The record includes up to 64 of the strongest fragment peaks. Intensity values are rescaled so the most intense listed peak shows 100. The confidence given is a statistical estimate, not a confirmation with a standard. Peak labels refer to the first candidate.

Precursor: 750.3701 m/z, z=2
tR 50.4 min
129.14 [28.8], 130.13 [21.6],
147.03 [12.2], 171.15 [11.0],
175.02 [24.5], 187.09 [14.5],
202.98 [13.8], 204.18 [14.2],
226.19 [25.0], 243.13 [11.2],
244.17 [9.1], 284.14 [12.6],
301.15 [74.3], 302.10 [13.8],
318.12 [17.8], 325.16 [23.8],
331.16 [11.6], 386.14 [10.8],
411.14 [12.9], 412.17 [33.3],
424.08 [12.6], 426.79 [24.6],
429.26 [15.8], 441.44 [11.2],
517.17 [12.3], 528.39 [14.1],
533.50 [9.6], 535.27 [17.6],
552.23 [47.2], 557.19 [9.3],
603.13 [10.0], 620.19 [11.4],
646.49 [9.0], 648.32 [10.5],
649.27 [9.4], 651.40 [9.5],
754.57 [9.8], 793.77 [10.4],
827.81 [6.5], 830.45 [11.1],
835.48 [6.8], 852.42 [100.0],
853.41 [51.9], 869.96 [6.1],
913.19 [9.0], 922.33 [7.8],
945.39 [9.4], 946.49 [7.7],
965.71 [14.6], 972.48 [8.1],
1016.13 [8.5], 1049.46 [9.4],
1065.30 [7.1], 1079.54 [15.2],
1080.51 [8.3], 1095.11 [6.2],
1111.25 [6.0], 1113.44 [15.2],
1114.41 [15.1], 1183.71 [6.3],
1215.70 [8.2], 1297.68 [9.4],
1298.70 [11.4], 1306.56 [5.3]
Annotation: {"129.14": "y1-H2O", "147.03": "y1", "175.02": "a2", "187.09": "y2-NH3", "202.98": "b2", "204.18": "y2", "284.14": "y3-NH3", "301.15": "y3", "318.12": "b3", "411.14": "y4-H2O", "412.17": "y4-NH3", "426.79": "y8^2+", "429.26": "y4", "517.17": "b6-H2O", "528.39": "y5", "535.27": "b6", "648.32": "b7", "835.48": "y8-NH3", "852.42": "y8", "853.41": "y8 13C", "965.71": "y9", "972.48": "b10", "1079.54": "y11", "1080.51": "y11 13C", "1297.68": "y13"}
Peptide matches: {"MADCGGLPQVVQPGK": 0.99}
Monoisotopic mass: 1498.7272 Da
Share of listed intensity explained: 56%
Backbone bonds with an ion: 10 of 14
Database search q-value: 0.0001
Observed mass: 1498.726 Da
Residues whose order the peaks leave open: M1-A2, P8-V10

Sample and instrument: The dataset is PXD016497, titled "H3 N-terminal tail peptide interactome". Sample: Xenopus laevis. Sample details: material: egg extract; extract: biotinylated H3.3 N-terminal tail peptide pull-down, streptavidin beads. Proteins were proteolysed with trypsin. Fragmentation by HCD; spectra measured on Orbitrap Fusion. MS2 resolution: low (0.5 m/z tolerance).